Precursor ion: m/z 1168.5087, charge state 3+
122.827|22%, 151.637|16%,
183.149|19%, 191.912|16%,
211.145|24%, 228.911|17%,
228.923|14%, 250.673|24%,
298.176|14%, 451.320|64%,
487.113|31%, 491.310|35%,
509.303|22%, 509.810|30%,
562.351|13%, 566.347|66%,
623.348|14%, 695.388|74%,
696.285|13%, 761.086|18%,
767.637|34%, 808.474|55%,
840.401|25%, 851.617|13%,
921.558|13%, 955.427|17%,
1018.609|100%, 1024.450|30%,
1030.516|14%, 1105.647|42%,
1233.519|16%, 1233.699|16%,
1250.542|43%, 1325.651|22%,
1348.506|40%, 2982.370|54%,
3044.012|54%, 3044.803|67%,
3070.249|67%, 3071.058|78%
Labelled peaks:
- 183.149: PL-CO internal
- 211.145: PL internal
- 298.176: SPL internal
- 451.320: y1
- 509.303: b2
- 509.810: y6++
- 566.347: y2
- 623.348: b3
- 695.388: y3
- 808.474: y4
- 840.401: b5
- 921.558: y5
- 955.427: b6
- 1018.609: y6
- 1024.450: b7-H3PO4
- 1105.647: y7
- 1233.699: y8
- 1250.542: b9-H3PO4
Best candidate: (tmtpro)-GFNGC(cam)DS(ph)PEPDGEDS(ph)LEQSPLLEDK(tmtpro) - 0.99
Modified residues: a TMTpro tag on the N-terminus, carbamidomethylation on C5, phosphorylation on S7, phosphorylation on S15 and a TMTpro tag on K25
Monoisotopic mass: 3502.5022 Da
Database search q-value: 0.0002
Protein's organism: Mus musculus
Observed mass: 3502.504 Da

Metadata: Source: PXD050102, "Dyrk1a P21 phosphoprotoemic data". The sample material stems from Mus musculus. Experimental condition: material: whole brain; time: postnatal day 21; extract: phosphopeptide immunoaffinity enrichment. Protease: trypsin. Instrument and fragmentation method: Orbitrap Fusion, HCD.